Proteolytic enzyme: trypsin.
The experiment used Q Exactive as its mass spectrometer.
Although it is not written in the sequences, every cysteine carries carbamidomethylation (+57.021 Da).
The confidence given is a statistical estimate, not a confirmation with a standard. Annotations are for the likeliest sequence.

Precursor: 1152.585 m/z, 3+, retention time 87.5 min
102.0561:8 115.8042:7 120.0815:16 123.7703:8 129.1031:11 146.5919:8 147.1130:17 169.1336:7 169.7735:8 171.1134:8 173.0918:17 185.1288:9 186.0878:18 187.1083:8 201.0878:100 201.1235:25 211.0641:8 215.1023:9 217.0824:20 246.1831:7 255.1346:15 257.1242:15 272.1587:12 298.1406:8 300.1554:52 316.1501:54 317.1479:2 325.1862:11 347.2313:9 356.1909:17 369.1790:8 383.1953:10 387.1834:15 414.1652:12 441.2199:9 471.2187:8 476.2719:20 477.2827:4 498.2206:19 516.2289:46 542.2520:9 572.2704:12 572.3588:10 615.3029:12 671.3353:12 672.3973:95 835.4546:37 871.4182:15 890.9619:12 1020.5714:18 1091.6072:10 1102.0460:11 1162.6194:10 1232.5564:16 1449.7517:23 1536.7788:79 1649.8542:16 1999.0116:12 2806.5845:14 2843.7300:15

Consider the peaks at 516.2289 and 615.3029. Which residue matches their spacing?
They sit 99.0740 apart, and that matches valine (V) (residue mass 99.0684).

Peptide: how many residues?
34 residues long.

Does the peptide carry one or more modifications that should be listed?
The answer is no.

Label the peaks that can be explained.
201.0878 -> b2 | 672.3973 -> y6 | 1536.7788 -> y15 | 316.1501 -> int. VTD | 300.1554 -> b3 | 516.2289 -> b5 | 835.4546 -> y7 | 201.1235 -> int. VT | 1449.7517 -> y14 | 217.0824 -> int. TD | 476.2719 -> y4 | 498.2206 -> b5-18 | 1020.5714 -> y9 | 186.0878 -> int. AN | 173.0918 -> a2 | 356.1909 -> int. VANA | 147.1130 -> y1 | 1649.8542 -> y16 | 120.0815 -> imm F | 871.4182 -> b9 | 257.1242 -> int. ANA | 615.3029 -> b6 | 890.9619 -> y17^2+ | 272.1587 -> a3 | 129.1031 -> y1-18 | 383.1953 -> b4-18 | 1091.6072 -> y10 | 185.1288 -> int. AI | 215.1023 -> int. DV | 347.2313 -> y3 | 171.1134 -> int. VA | 298.1406 -> int. VTD-18 | 102.0561 -> imm E | 187.1083 -> int. DV-28 | 246.1831 -> y2 | 317.1479 -> int. GTSA

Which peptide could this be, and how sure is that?
AEVTDVANAIFDGTSAIMLSGETAAGKYPVETVK 99%

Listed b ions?
b2, b3, b5, b6 and b9.

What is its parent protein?
Pyruvate kinase (HMPREF9195_00293, A0AA87NN21, Treponema medium), residues 292 to 325.

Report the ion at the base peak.
It is b2 at m/z 201.0878: the first 2 residues (AE), charge 1+.

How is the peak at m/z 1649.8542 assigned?
m/z 1649.8542 is assigned as y16, that is, the last 16 residues (LSGETAAGKYPVETVK), charge 1+.